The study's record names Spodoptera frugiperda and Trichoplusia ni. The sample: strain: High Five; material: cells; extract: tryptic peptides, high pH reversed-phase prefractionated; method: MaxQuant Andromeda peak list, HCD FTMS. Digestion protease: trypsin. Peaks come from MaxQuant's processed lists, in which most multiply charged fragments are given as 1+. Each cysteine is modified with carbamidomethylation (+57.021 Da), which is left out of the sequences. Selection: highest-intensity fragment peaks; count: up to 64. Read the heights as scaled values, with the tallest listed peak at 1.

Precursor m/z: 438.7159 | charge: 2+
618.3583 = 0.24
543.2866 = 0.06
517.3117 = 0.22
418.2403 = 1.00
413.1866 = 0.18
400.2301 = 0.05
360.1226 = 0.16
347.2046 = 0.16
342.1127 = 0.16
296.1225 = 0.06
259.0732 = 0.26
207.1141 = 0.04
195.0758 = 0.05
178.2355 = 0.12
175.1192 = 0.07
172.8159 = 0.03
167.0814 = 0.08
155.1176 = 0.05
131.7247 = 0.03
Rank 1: (pyro)-QM(ox)TVATAR 99%
Mods: cyclisation to pyroglutamate on the N-terminus and oxidation on M2
Molecular formula: C35H61N11O13S
Calculated mass: 875.4171 Da
Share of listed intensity explained: 80%
Neutral mass: 875.417 Da
What each peak is:
618.3583 = 0.24 "y6"
543.2866 = 0.06 "none"
517.3117 = 0.22 "y5"
418.2403 = 1.00 "y4"
413.1866 = 0.18 "none"
400.2301 = 0.05 "y4-H2O"
360.1226 = 0.16 "b3"
347.2046 = 0.16 "y3"
342.1127 = 0.16 "b3-H2O"
296.1225 = 0.06 "b3-CH4SO"
259.0732 = 0.26 "b2"
207.1141 = 0.04 "none"
195.0758 = 0.05 "b2-CH4SO"
178.2355 = 0.12 "none"
175.1192 = 0.07 "y1"
172.8159 = 0.03 "none"
167.0814 = 0.08 "none"
155.1176 = 0.05 "none"
131.7247 = 0.03 "none"